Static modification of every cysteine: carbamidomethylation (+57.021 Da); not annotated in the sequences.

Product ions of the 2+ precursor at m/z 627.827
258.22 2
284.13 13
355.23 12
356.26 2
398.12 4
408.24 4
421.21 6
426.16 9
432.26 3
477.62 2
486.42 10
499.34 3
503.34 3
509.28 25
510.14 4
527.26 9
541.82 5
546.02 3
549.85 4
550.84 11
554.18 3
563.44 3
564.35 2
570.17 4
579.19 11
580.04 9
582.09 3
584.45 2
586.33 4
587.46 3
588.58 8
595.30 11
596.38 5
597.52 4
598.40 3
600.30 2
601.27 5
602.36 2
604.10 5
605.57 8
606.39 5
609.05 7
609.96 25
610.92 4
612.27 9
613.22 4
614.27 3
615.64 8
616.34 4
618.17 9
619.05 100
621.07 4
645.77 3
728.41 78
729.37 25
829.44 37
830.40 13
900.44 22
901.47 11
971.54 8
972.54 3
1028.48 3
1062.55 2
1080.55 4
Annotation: 284.13 -> b3 | 355.23 -> b4 | 356.26 -> b4 isotope | 398.12 -> a5 | 408.24 -> b5-H2O | 426.16 -> b5 | 432.26 -> y3 | 486.42 -> y9 2+ | 503.34 -> y4 | 509.28 -> b6-H2O | 510.14 -> b6-H2O isotope | 527.26 -> b6 | 550.84 -> y10 2+ | 579.19 -> y11 2+ | 619.05 -> parent-H2O 2+ | 728.41 -> y6 | 729.37 -> y6 isotope | 829.44 -> y7 | 830.40 -> y7 isotope | 900.44 -> y8 | 901.47 -> y8 isotope | 971.54 -> y9 | 972.54 -> y9 isotope | 1062.55 -> b11-H2O | 1080.55 -> b11
Best hit: PGEAATPQAKER - 99%
PTMs: none | Elemental formula: C52H87N17O19 | Calculated monoisotopic mass: 1253.6364 Da | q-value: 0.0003 | Measured neutral mass: 1253.639 Da | Stretches of unproven order: P7-Q8, K10-E11

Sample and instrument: The sample: run type: standard; material: synthetic tryptic peptide pool. The spectra come from Orbitrap Fusion ETD, and fragmentation was by CID. MS2 resolution: low (0.5 m/z tolerance). The peptides are synthetic standards.